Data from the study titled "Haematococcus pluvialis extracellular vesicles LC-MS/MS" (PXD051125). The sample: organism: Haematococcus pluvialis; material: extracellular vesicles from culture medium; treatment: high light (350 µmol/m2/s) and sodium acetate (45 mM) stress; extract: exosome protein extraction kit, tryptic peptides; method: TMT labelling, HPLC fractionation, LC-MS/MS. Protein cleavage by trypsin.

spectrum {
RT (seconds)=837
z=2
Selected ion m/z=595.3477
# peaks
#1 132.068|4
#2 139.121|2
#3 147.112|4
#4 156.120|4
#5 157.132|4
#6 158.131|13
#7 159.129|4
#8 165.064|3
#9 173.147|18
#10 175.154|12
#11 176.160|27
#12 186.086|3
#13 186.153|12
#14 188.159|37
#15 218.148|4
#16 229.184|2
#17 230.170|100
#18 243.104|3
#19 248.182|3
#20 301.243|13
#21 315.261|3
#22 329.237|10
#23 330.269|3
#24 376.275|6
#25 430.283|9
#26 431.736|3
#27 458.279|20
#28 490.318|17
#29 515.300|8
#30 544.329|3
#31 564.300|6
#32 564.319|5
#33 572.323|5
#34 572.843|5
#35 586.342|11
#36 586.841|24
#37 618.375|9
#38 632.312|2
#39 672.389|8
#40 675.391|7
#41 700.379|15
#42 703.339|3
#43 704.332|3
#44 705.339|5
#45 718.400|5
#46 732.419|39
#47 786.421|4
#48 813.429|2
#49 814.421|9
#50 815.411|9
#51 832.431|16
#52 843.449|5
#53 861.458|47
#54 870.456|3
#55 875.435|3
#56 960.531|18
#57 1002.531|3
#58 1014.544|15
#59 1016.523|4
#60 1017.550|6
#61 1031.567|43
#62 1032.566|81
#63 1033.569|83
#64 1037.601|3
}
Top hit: (+229.16)-VEGGQNK(+229.16), confident
Modifications: a TMT 6/10/11-plex tag on the N-terminus and a TMT 6/10/11-plex tag on K7
Theoretical neutral mass: 1188.6868 Da
Error: -5.0 ppm
Matched intensity: 42%
Bond coverage: 6 of 6
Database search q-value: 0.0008
Measured neutral mass: 1188.681 Da
Stretches of unproven order: none
Ion assignments: [(376.275, "y1"), (490.318, "y2"), (618.375, "y3"), (675.391, "y4"), (732.419, "y5"), (861.458, "y6"), (329.237, "b1"), (458.279, "b2"), (515.300, "b3"), (572.323, "b4"), (700.379, "b5"), (814.421, "b6"), (843.449, "y6-H2O"), (301.243, "a1"), (430.283, "a2"), (544.329, "a4"), (672.389, "a5"), (586.342, "parent-H2O^2"), (586.841, "parent-NH3^2"), (230.170, "tag ion")]